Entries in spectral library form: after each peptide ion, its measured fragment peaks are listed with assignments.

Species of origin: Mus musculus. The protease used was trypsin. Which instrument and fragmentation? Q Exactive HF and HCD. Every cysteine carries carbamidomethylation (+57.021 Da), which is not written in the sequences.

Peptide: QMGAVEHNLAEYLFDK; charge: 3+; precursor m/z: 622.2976
120.081 : 340 (imm(F))
129.102 : 301 (y1-H2O)
130.086 : 246 (y1-NH3)
136.075 : 353 (imm(Y))
147.112 : 360 (y1)
167.081 : 999
184.107 : 320
200.139 : 70 (internal NL-CO)
201.086 : 68 (internal AE)
214.100 : 172
215.084 : 109
221.103 : 67
226.117 : 63
228.133 : 118 (internal NL)
232.111 : 145 (a2)
235.106 : 93 (internal FD-CO)
242.095 : 105 (b2-H2O)
243.079 : 271 (b2-NH3)
244.128 : 82 (y2-H2O)
249.096 : 79 (internal EH-H2O)
249.159 : 90 (internal YL-CO)
252.108 : 129 (internal HN)
260.105 : 78 (b2)
262.138 : 529 (y2)
263.101 : 68 (internal FD)
267.107 : 120 (internal EH)
272.105 : 59
277.153 : 59 (internal YL)
293.115 : 66
300.100 : 238 (b3-NH3)
300.155 : 106 (internal AVE)
343.141 : 125
364.152 : 101
368.164 : 185 (b7-H2O²⁺)
370.152 : 103 (b4-H2O)
371.138 : 151 (b4-NH3)
381.149 : 76 (internal EHN)
409.206 : 495 (y3)
425.185 : 278 (b8-H2O²⁺)
466.239 : 76
469.222 : 81 (b5-H2O)
480.218 : 83 (internal VEHN)
481.727 : 69 (b9-H2O²⁺)
494.235 : 102 (internal EHNL)
517.244 : 72 (b10-H2O²⁺)
522.291 : 243 (y4)
565.276 : 60
581.766 : 121 (b11-H2O²⁺)
598.264 : 290 (b6-H2O)
608.275 : 74
625.313 : 88 (y10²⁺)
685.354 : 222 (y5)
721.352 : 71
803.395 : 64 (y14²⁺)
814.393 : 193 (y6)
831.455 : 151
850.350 : 197 (b8-NH3)
885.430 : 291 (y7)
921.433 : 80
963.424 : 87 (b9-NH3)
998.510 : 109 (y8)
1084.503 : 61
1112.554 : 164 (y9)
1249.610 : 64 (y10)
Est. probability: 99%

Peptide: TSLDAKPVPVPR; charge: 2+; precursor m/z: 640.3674
120.081 : 58
124.271 : 33
129.102 : 999
130.064 : 64
130.086 : 173
136.075 : 444
147.112 : 301
155.081 : 74
159.092 : 63
160.039 : 103
161.092 : 38 (a2)
173.092 : 48
173.127 : 39
175.118 : 217 (y1)
183.112 : 35
187.108 : 31
189.086 : 119 (b2)
200.139 : 70
201.122 : 57
212.099 : 32
223.520 : 105
228.099 : 47
229.118 : 35
234.143 : 64
235.143 : 53
240.134 : 46
243.145 : 37
244.165 : 36
255.144 : 62 (y2-NH3)
261.121 : 39
264.694 : 34
269.777 : 29
272.169 : 53 (y2)
274.675 : 35
284.158 : 64 (b3-H2O)
286.151 : 55
297.073 : 37
306.144 : 60
310.174 : 149
313.188 : 44
332.710 : 34 (y6²⁺)
342.183 : 73
350.170 : 35
417.196 : 80 (b4)
468.291 : 125 (y4)
623.307 : 133
664.410 : 875 (y6)
694.341 : 48
710.327 : 41
792.504 : 142 (y7)
855.383 : 44
863.550 : 53 (y8)
888.466 : 46
889.458 : 41
978.563 : 51 (y9)
Est. probability: 99%

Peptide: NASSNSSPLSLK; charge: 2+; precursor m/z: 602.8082
120.081 : 304
129.065 : 115
129.102 : 820 (y1-H2O)
130.065 : 69
130.086 : 383 (y1-NH3)
133.043 : 64
136.075 : 336
141.065 : 315 (internal AS-H2O)
147.076 : 76
147.112 : 504 (y1)
157.060 : 105
158.092 : 999 (a2)
159.075 : 62 (internal AS)
159.092 : 55
166.086 : 223
169.059 : 75 (b2-NH3)
169.133 : 97
170.060 : 75
175.118 : 486
183.148 : 77
184.071 : 68 (internal SN-H2O)
185.091 : 64 (internal SP)
185.163 : 64
186.086 : 668 (b2)
200.138 : 63
202.081 : 114 (internal SN)
215.140 : 79
216.096 : 62
221.879 : 331
234.143 : 125
238.080 : 75
244.163 : 88
255.110 : 87 (b3-H2O)
260.196 : 70 (y2)
297.117 : 90
304.964 : 112
331.199 : 436
347.227 : 211 (y3)
529.331 : 56
531.328 : 68
557.364 : 419 (y5)
612.332 : 63
644.392 : 126 (y6)
731.426 : 123 (y7)
845.463 : 107 (y8)
918.423 : 71
932.498 : 224 (y9)
1019.532 : 467 (y10)
Est. probability: 99%